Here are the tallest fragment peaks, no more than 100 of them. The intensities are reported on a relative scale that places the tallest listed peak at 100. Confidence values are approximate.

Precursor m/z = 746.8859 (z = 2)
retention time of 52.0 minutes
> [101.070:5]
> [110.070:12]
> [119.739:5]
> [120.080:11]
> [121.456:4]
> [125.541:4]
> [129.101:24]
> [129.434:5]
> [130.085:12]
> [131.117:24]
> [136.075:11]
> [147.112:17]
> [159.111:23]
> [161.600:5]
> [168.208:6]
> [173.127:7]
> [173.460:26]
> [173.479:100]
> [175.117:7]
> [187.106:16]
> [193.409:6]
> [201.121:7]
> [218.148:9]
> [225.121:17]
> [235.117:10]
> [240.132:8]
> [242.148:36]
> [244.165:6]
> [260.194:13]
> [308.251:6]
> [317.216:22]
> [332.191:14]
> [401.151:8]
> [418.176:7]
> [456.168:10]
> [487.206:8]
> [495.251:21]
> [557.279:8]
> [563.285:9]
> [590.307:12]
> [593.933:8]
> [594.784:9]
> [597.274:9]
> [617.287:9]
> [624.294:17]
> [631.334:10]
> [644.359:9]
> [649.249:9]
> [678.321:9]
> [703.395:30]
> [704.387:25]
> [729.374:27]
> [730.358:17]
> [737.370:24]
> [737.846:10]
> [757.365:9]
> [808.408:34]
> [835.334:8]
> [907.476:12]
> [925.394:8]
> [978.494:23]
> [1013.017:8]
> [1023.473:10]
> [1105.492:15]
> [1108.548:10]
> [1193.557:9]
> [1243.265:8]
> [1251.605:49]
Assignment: LQGSEAVALEYQGK
Chance of being right: 99%
Monoisotopic mass: 1491.7569 Da | Precursor error: +0.2 ppm | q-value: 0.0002 | Order not shown by the fragments: L1-Q2, G3-A6, Q12-G13
Identified fragments: 101.070 imm(Q); 129.101 y1-H2O; 130.085 y1-NH3; 136.075 imm(Y); 147.112 y1; 187.106 y2-NH3; 225.121 b2-NH3; 242.148 b2; 332.191 y3; 495.251 y4; 624.294 y5; 737.370 y6; 808.408 y7; 907.476 y8; 1251.605 y12

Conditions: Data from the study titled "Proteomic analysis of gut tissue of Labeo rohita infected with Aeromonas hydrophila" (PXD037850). The origin of the sample is Labeo rohita. Sample details: material: intestine tissue; treatment: vehicle (PBS injection); time: 48 hours post infection. The protein sample was treated with trypsin for digestion. Precursors were fragmented using HCD; instrument: Orbitrap Fusion.